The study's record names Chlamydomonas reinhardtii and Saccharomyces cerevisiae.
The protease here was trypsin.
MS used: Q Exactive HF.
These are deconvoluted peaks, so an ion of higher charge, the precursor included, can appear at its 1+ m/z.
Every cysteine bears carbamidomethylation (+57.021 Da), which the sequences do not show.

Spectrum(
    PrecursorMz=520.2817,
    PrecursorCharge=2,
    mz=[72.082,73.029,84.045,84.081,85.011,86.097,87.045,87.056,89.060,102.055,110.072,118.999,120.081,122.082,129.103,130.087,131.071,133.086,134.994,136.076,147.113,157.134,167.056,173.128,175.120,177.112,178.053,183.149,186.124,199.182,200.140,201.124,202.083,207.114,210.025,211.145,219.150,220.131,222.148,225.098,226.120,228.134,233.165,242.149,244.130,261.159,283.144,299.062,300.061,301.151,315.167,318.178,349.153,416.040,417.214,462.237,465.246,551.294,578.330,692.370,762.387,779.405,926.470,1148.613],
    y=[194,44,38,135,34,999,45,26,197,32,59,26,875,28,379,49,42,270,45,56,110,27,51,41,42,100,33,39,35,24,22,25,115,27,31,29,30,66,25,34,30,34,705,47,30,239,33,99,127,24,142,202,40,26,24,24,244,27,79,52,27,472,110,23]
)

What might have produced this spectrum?
LFSNLFGNK - secure

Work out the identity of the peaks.
y1+ at 147.113, y3+ at 318.178, y4+ at 465.246, y5+ at 578.330, y6+ at 692.370, y8+ at 926.470, b2+ at 261.159, b4+ at 462.237, b7+ at 779.405, y1-H2O+ at 129.103, y1-NH3+ at 130.087, y2-NH3+ at 244.130, y3-NH3+ at 301.151, b7-NH3+ at 762.387, a2+ at 233.165, NL-CO internal at 200.140, SN internal at 202.083, NL internal at 228.134, SNL internal at 315.167, FSN internal at 349.153, imm. K-NH3 at 84.081, imm. L/I at 86.097, imm. N at 87.056, imm. F at 120.081

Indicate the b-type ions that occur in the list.
b2, b4 and b7.

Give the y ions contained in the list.
y1, y3, y4, y5, y6 and y8.

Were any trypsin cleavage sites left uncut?
None present.

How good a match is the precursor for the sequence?
m/z (calc) = 520.2822; error = -0.9 ppm.